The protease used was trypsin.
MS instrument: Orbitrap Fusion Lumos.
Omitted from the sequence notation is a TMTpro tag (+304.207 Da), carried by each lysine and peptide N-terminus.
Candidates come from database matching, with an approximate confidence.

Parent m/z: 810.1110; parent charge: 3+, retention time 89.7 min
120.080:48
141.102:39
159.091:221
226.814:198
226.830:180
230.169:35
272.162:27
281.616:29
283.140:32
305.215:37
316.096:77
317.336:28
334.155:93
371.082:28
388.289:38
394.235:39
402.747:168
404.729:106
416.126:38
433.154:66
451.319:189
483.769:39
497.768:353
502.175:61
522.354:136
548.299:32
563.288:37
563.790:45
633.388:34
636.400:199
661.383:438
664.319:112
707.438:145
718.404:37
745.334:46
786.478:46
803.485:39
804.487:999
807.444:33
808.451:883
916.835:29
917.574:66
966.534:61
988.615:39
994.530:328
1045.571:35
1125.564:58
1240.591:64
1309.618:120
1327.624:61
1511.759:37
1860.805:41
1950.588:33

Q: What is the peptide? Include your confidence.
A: EGGIFWMDSLAIPANAK
Est. probability: 0.99

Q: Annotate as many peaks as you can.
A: y1 (451.319), y2 (522.354), y3 (636.400), y4 (707.438), y5 (804.487), y5^2+ (402.747), y6 (917.574), y7 (988.615), b3 (548.299), b4 (661.383), b5 (808.451), b6 (994.530), b7 (1125.564), b8 (1240.591), b9 (1327.624), b11 (1511.759), y5-NH3^2+ (394.235), b9-H2O (1309.618), a4 (633.388), a6 (966.534), int SLA (272.162), int PAN (283.140), int FW (334.155), int WMD (433.154), Imm-F (120.080), Imm-W (159.091), tag ion (305.215)

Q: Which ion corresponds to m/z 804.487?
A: The identity of the m/z 804.487 peak is y5: the last 5 residues (PANAK), charge 1+.

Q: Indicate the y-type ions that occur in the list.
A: y1, y2, y3, y4, y5, y6 and y7.

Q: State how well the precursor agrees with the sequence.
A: The theoretical m/z is 810.1112, which gives an error of -0.2 ppm.

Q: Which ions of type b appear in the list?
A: b3, b4, b5, b6, b7, b8, b9 and b11.